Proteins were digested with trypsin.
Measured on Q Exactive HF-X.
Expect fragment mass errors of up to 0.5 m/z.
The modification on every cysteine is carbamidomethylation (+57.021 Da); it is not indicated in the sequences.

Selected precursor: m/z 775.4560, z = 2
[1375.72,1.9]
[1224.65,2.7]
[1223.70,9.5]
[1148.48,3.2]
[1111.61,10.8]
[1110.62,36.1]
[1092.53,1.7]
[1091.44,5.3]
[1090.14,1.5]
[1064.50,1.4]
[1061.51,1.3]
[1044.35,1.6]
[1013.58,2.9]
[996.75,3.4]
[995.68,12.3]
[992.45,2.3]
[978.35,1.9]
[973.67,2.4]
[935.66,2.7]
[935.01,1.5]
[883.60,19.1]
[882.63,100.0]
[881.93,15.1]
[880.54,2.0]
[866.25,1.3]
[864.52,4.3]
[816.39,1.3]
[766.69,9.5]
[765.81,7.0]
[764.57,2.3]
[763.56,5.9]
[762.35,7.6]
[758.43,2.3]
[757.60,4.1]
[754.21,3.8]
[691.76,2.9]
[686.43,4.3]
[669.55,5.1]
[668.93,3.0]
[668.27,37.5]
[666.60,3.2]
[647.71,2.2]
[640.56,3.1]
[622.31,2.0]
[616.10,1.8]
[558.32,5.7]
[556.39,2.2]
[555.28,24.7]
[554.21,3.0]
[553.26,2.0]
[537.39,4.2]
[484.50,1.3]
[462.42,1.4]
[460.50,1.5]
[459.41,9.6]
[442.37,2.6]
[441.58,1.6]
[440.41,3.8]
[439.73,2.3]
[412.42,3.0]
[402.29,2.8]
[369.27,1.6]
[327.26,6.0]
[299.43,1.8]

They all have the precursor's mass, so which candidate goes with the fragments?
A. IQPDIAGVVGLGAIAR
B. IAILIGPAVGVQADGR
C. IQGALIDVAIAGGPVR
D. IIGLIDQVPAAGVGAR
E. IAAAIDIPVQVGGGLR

E, i.e. IAAAIDIPVQVGGGLR. Ion types: b and y; matched: 1 for A, 1 for B, 5 for C, 5 for D and 20 for E.

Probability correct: 99%
Fragment annotation:
ion	m/z
y4	402.29
y5	459.41
y6	558.32
y7	686.43
y9	882.63
y10	995.68
y11	1110.62
y12	1223.70
b5	440.41
b6	555.28
b7	668.27
b9	864.52
b10	992.45
b6-H2O	537.39
a5	412.42
a7	640.56
prec-H2O++	766.69
y5 isotope	460.50
b6 isotope	556.39
y9 isotope	883.60
y10 isotope	996.75
y11 isotope	1111.61
y12 isotope	1224.65